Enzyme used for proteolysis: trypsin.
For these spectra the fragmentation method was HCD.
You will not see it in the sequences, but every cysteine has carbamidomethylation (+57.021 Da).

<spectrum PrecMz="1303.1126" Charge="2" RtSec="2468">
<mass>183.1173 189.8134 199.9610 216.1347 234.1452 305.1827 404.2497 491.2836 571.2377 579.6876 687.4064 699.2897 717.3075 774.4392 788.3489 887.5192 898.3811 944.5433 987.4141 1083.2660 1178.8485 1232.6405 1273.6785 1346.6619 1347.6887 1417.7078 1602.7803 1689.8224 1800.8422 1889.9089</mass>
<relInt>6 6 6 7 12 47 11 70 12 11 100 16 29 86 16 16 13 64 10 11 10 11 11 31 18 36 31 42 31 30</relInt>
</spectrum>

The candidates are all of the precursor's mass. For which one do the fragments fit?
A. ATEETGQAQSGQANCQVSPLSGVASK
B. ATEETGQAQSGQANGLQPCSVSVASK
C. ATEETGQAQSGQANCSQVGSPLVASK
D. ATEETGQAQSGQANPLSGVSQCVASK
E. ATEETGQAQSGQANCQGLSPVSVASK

Chosen: E (ATEETGQAQSGQANCQGLSPVSVASK). How many b and y ions match? 11 for A, 11 for B, 10 for C, 10 for D and 15 for E.

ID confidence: secure
Ion assignments:
y2-18	216.13
y2	234.15
y3	305.18
y4	404.25
y5	491.28
b6-18	571.24
y7	687.41
b7-18	699.29
b7	717.31
y8	774.44
b8	788.35
y9	887.52
b9-18	898.38
y10	944.54
y12	1232.64
y13	1346.66
y14	1417.71
y16	1602.78
y17	1689.82
y18-17	1800.84